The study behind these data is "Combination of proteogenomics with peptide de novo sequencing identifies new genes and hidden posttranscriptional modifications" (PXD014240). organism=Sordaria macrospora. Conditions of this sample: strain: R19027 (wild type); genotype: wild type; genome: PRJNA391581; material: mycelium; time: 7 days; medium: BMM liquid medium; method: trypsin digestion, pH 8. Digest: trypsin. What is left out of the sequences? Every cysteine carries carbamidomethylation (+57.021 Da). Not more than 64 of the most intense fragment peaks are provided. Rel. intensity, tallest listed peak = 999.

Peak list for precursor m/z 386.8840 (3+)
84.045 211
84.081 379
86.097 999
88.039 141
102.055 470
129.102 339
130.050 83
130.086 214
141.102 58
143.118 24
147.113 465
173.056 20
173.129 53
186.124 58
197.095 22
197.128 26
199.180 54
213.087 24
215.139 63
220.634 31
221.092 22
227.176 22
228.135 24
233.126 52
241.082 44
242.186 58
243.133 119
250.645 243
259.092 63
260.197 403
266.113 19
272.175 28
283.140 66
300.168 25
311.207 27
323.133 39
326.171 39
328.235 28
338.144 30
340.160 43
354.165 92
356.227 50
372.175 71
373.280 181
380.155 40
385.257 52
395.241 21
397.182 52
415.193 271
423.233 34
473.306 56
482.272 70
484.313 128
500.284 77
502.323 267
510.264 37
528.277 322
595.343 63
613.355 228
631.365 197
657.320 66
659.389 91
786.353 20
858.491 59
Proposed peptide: DGKGGLEELLK, 99%
Modifications: none
Molecular formula: C50H87N13O18
Calculated monoisotopic mass: 1157.6292 Da
Precursor error: +0.8 ppm
Explained intensity: 83%
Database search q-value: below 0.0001
Source protein: D-3-phosphoglycerate dehydrogenase (SMACR_03452, A0A8S8ZXM4)
Position in protein: 241-251
Species: Sordaria macrospora
Neutral mass: 1157.630 Da
Order taken from the database: D1-G2
Assignments: 84.045 -> immonium E-H2O, 84.081 -> immonium K-NH3, 86.097 -> immonium L/I, 88.039 -> a1, 102.055 -> immonium E, 129.102 -> y1-H2O, 130.086 -> y1-NH3, 147.113 -> y1, 173.056 -> b2, 186.124 -> internal-GK, 199.180 -> internal-LL-CO, 215.139 -> internal-LE-CO, 227.176 -> internal-LL, 228.135 -> internal-GGL, 241.082 -> internal-EE-H2O, 242.186 -> y2-H2O, 243.133 -> internal-LE, 259.092 -> internal-EE, 260.197 -> y2, 283.140 -> b3-H2O, 300.168 -> internal-GKGG, 340.160 -> b4-H2O, 354.165 -> internal-LEE-H2O, 356.227 -> internal-KGGL, 372.175 -> internal-LEE, 373.280 -> y3, 397.182 -> b5-H2O, 415.193 -> b5, 484.313 -> y4-H2O, 500.284 -> a6, 502.323 -> y4, 510.264 -> b6-H2O, 528.277 -> b6, 613.355 -> y5-H2O, 631.365 -> y5, 657.320 -> b7, 858.491 -> y8